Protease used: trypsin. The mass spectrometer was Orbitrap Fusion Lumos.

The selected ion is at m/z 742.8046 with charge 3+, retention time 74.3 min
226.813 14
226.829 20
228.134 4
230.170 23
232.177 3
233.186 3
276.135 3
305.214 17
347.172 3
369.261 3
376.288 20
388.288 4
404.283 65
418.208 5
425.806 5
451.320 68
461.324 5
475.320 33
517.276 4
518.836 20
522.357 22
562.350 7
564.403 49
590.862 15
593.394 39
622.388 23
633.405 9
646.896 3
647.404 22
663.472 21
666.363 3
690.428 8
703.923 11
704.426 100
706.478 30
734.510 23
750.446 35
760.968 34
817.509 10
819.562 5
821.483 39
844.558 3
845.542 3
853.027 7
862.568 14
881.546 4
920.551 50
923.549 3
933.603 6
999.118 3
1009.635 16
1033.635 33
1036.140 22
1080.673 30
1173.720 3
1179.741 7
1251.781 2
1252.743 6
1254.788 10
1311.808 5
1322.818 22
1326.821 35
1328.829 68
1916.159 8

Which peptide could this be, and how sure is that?
(+304.21)-K(+304.21)LADSGLNIIAAK(+304.21) (confidence 99%)

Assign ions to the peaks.
704.426 = b8(2+) | 451.320 = y1 | 593.394 = y3 | 760.968 = b9(2+) | 706.478 = y4 | 522.357 = y2 | 647.404 = b7(2+) | 518.836 = b4(2+) | 305.214 = whole tag | 590.862 = b6(2+) | 817.509 = b10(2+) | 853.027 = b11(2+) | 562.350 = b5(2+) | 933.603 = y6 | 461.324 = b3(2+) | 819.562 = y5 | 425.806 = b2(2+) | 1173.720 = y9-NH3 | 369.261 = b1(2+)
Further peaks fit a co-eluting peptide: (+304.21)-VAFQAVIK(+304.21) [z=2] - 475.320 = b2 | 564.403 = y2 | 622.388 = b3 | 663.472 = y3 | 734.510 = y4 | 750.446 = b4 | 821.483 = b5 | 862.568 = y5 | 920.551 = b6 | 1009.635 = y6 | 1033.635 = b7 | 1080.673 = y7